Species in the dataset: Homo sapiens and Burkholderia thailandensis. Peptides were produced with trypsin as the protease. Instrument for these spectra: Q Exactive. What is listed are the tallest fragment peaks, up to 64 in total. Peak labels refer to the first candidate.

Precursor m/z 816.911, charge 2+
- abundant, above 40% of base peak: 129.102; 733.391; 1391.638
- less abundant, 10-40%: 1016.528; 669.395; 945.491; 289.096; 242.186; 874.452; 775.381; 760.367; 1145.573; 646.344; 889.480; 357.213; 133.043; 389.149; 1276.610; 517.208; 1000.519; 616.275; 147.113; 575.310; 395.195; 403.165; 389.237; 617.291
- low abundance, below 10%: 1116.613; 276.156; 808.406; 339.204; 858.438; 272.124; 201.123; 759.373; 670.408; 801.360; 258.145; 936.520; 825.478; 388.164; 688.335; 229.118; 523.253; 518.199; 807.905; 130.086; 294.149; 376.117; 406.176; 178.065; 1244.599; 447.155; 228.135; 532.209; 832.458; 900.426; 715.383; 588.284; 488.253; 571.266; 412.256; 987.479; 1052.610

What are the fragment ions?
147.113 [y1 +K]; 276.156 [y2 +E]; 389.237 [y3 +L]; 575.310 [y5 +GE]; 646.344 [y6 +A]; 775.381 [y7 +E]; 874.452 [y8 +V]; 945.491 [y9 +A]; 1016.528 [y10 +A]; 1145.573 [y11 +E]; 1276.610 [y12 +M]; 1391.638 [y13 +D]; 760.367 [y14^2+ +K]; 242.186 [b2 +LK]; 357.213 [b3 +D]; 488.253 [b4 +M]; 617.291 [b5 +E]; 688.335 [b6 +A]; 759.373 [b7 +A]; 858.438 [b8 +V]; 987.479 [b9 +E]; 1244.599 [b12 +AGE]; 129.102 [y1-H2O]; 130.086 [y1-NH3]; 258.145 [y2-H2O]; 339.204 [b3-H2O]; 807.905 [p-H2O^2+]; 808.406 [p-NH3^2+]; 201.123 [internal-VE-CO]; 229.118 [internal-VE]; 272.124 [internal-EAA]; 376.117 [internal-DME]; 403.165 [internal-MEAA]; 447.155 [internal-DMEA]

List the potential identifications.
LKDMEAAVEAGELEK
Confidence: firm

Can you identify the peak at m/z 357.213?
That's b3 at m/z 357.213, in other words the first 3 residues (LKD), charge 1+.

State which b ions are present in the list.
b2, b3, b4, b5, b6, b7, b8, b9 and b12.

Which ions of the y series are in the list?
y1, y2, y3, y5, y6, y7, y8, y9, y10, y11, y12, y13 and y14.